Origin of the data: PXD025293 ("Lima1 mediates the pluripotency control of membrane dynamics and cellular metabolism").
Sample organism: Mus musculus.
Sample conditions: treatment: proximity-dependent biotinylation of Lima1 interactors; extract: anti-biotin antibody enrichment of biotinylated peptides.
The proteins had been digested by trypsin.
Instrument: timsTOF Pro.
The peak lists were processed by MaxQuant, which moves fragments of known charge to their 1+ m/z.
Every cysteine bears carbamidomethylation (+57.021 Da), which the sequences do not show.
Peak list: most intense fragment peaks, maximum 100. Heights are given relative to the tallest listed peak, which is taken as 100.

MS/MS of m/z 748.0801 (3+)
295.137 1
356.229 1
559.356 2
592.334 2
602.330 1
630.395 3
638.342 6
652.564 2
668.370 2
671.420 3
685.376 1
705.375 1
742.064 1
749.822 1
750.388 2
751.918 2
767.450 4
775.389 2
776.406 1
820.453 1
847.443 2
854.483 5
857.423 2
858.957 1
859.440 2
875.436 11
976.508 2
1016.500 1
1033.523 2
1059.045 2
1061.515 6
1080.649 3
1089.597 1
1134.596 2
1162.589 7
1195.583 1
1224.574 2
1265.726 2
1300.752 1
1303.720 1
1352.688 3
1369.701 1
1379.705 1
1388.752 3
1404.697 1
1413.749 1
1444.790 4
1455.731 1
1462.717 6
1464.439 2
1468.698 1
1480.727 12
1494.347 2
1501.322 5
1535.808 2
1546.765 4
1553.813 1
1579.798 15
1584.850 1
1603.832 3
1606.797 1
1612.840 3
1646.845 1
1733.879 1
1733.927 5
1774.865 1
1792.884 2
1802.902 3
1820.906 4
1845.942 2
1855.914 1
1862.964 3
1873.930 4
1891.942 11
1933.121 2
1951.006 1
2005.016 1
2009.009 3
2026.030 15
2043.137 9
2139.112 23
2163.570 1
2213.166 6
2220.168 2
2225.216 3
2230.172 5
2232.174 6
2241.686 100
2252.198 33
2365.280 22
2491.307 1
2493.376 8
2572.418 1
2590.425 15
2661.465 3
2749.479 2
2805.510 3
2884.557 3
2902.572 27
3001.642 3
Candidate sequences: {"AQPIRWSHWILSHAVALTR": "fairly high, 90%"}
Explained intensity: 10%
Bonds covered: 8 of 18
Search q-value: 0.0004
Protein's organism: Mus musculus
Measured neutral mass: 2241.218 Da
Residues the ladder does not order: A1-Q2, P3-H8, V15-R19
Interpreted peaks: 559.356 (y5) | 630.395 (y6) | 638.342 (b10^2) | 767.450 (y7) | 854.483 (y8) | 976.508 (b8) | 1080.649 (y10) | 1134.596 (a9) | 1162.589 (b9) | 1388.752 (b11) | 1584.850 (a13) | 1612.840 (b13) | 2043.137 (y17)